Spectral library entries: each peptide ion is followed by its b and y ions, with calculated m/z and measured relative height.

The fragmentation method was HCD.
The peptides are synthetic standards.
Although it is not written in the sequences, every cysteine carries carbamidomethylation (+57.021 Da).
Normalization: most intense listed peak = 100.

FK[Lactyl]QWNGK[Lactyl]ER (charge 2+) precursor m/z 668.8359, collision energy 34
> Mz:989.480, rel:100, id:y7
> Mz:861.421, rel:78, id:y6
> Mz:348.192, rel:42, id:b2
> Mz:675.342, rel:37, id:y5
> Mz:561.299, rel:23, id:y4
> Mz:175.119, rel:16, id:y1
> Mz:476.250, rel:13, id:b3
> Mz:304.162, rel:7, id:y2
> Mz:1189.596, rel:5, id:y8
> Mz:504.278, rel:4, id:y3
> Mz:595.302, rel:1, id:y8^2
> Mz:662.330, rel:1, id:b4
> Mz:338.175, rel:1, id:y5^2

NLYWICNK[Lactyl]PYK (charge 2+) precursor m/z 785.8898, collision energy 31
> Mz:228.134, rel:100, id:b2
> Mz:391.198, rel:74, id:b3
> Mz:147.113, rel:66, id:y1
> Mz:407.229, rel:57, id:y3
> Mz:721.388, rel:19, id:y5
> Mz:361.198, rel:17, id:y5^2
> Mz:607.345, rel:15, id:y4
> Mz:577.277, rel:14, id:b4
> Mz:310.176, rel:9, id:y2
> Mz:582.779, rel:3, id:b8^2
> Mz:1261.603, rel:1, id:b9

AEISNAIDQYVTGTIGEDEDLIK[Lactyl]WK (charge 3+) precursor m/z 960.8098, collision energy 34
> Mz:533.308, rel:100, id:y3
> Mz:1304.637, rel:81, id:y10
> Mz:1305.632, rel:72, id:b12
> Mz:333.192, rel:50, id:y2
> Mz:586.283, rel:37, id:b6
> Mz:201.087, rel:36, id:b2
> Mz:1118.573, rel:23, id:y8
> Mz:646.392, rel:23, id:y4
> Mz:1105.516, rel:17, id:b10
> Mz:759.476, rel:16, id:y5
> Mz:874.503, rel:16, id:y6
> Mz:1247.615, rel:15, id:y9
> Mz:147.113, rel:14, id:y1
> Mz:1003.546, rel:14, id:y7
> Mz:314.171, rel:14, id:b3
> Mz:942.453, rel:11, id:b9
> Mz:1417.721, rel:10, id:y11
> Mz:699.367, rel:9, id:b7
> Mz:1676.838, rel:8, id:y14
> Mz:401.203, rel:8, id:b4
> Mz:1575.790, rel:7, id:y13
> Mz:1204.584, rel:7, id:b11
> Mz:1576.785, rel:7, id:b15
> Mz:814.394, rel:5, id:b8
> Mz:515.246, rel:5, id:b5
> Mz:1518.769, rel:4, id:y12
> Mz:1775.906, rel:3, id:y15

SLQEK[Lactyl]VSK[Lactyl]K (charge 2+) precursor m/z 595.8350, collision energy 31
> Mz:147.113, rel:100, id:y1
> Mz:434.261, rel:56, id:y3
> Mz:533.329, rel:41, id:y4
> Mz:201.123, rel:40, id:b2
> Mz:990.547, rel:37, id:y7
> Mz:862.488, rel:36, id:y6
> Mz:733.445, rel:32, id:y5
> Mz:458.225, rel:24, id:b4
> Mz:347.229, rel:17, id:y2
> Mz:329.182, rel:17, id:b3
> Mz:1044.557, rel:13, id:b8
> Mz:495.777, rel:11, id:y7^2
> Mz:757.409, rel:9, id:b6
> Mz:658.341, rel:5, id:b5
> Mz:844.441, rel:3, id:b7
> Mz:552.319, rel:2, id:y8^2